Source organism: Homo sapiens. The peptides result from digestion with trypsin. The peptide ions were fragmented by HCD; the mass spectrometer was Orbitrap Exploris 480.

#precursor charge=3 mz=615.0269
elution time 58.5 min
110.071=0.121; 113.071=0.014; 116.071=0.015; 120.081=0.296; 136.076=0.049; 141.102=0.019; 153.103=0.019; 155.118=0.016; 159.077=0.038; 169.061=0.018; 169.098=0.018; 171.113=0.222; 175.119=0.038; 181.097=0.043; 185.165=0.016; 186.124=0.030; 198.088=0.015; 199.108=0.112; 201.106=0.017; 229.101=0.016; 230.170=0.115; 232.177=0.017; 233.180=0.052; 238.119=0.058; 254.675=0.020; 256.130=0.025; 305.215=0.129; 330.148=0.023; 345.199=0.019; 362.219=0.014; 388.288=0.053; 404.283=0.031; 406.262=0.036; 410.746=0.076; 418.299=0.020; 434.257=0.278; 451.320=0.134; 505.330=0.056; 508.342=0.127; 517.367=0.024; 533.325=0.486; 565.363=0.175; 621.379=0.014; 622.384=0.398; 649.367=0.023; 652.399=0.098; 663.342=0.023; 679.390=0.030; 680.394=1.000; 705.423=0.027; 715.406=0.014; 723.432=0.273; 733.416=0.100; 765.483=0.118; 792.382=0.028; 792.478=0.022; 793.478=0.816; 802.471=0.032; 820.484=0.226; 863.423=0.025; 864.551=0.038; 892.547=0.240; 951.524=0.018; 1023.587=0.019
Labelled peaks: b3 680.394, b4 793.478, b2 533.325, y4 622.384, F immonium 120.081, b1 434.257, y5 723.432, b5 892.547, y6 820.484, internal-PT-CO 171.113, y3 565.363, y1 451.320, cleaved tag 305.215, y2 508.342, a4 765.483, internal-PT 199.108, a3 652.399, y6++ 410.746, internal-PTG-H2O 238.119, a2 505.330, internal-PT-H2O 181.097, internal-TG 159.077, a5 864.551, a1 406.262, y6-H2O 802.471, internal-PTG 256.130, internal-MPT 330.148, y2++ 254.675, b6 1023.587, y7 951.524, internal-MP-CO 201.106, internal-MP 229.101, y5++ 362.219
Leading candidate: [+304.2071]-EVFLVMPTGGGK[+304.2071] (prob. 99%)
Modified residues: a TMTpro tag on the N-terminus and a TMTpro tag on K12
Explained intensity: 85%
Cleavages seen: 11 of 11
Order not fixed by the main ion series: none